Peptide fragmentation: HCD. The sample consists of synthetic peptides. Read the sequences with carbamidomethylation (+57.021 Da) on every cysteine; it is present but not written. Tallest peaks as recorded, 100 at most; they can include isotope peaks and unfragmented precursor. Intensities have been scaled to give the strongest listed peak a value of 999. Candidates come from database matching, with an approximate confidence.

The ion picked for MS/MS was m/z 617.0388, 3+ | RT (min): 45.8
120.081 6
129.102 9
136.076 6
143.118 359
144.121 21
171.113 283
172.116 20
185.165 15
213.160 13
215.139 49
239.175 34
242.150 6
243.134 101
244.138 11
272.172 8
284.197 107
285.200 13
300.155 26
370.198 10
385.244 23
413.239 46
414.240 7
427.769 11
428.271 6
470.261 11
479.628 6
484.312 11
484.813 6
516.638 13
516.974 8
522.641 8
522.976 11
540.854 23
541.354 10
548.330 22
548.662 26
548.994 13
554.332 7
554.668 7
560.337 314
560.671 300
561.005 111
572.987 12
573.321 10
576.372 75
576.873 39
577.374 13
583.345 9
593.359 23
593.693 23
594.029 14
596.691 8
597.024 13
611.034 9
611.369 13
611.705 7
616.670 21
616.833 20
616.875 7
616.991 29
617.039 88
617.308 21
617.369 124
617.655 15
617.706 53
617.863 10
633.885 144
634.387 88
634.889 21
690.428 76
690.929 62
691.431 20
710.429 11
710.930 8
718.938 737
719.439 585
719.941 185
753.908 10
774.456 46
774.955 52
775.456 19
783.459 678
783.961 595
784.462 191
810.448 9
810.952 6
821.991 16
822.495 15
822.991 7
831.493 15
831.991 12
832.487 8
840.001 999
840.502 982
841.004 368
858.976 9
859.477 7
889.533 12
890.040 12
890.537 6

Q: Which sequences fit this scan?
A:
1. AVLEGLDALLAQKVRPR	confident

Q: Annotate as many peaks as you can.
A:
y2: 272.17
y7++: 427.77
y8++: 484.31
y9++: 540.85
y10++: 576.37
y11++: 633.89
y12++: 690.43
y13++: 718.94
y14++: 783.46
y14+++: 522.64
y15++: 840.00
y15+++: 560.34
y16++: 889.53
y16+++: 593.36
b2: 171.11
b3: 284.20
b4: 413.24
b5: 470.26
b6: 583.35
y13-NH3++: 710.43
y14-H2O++: 774.46
y15-NH3++: 831.49
a2: 143.12
a4: 385.24
precursor-H2O+++: 611.03
precursor-NH3+++: 611.37
precursor+++: 617.04
internal VL-CO: 185.17
internal VL: 213.16
internal LE-CO: 215.14
internal LE: 243.13
internal LEG: 300.16
a2 isotope: 144.12
b2 isotope: 172.12
internal LE isotope: 244.14
b3 isotope: 285.20
b4 isotope: 414.24
y7++ isotope: 428.27
y8++ isotope: 484.81
y14+++ isotope: 522.98
y9++ isotope: 541.35
y15+++ isotope: 560.67
y15+++ 2nd isotope: 561.01
y10++ isotope: 576.87
y10++ 2nd isotope: 577.37
y16+++ isotope: 593.69
y16+++ 2nd isotope: 594.03
precursor-NH3+++ isotope: 611.71
precursor+++ isotope: 617.37
precursor+++ 2nd isotope: 617.71
y11++ isotope: 634.39
y11++ 2nd isotope: 634.89
y12++ isotope: 690.93
y12++ 2nd isotope: 691.43
y13-NH3++ isotope: 710.93
y13++ isotope: 719.44
y13++ 2nd isotope: 719.94
y14-H2O++ isotope: 774.96
y14-H2O++ 2nd isotope: 775.46
y14++ isotope: 783.96
y14++ 2nd isotope: 784.46
y15-NH3++ isotope: 831.99
y15-NH3++ 2nd isotope: 832.49
y15++ isotope: 840.50
y15++ 2nd isotope: 841.00
y16++ isotope: 890.04
y16++ 2nd isotope: 890.54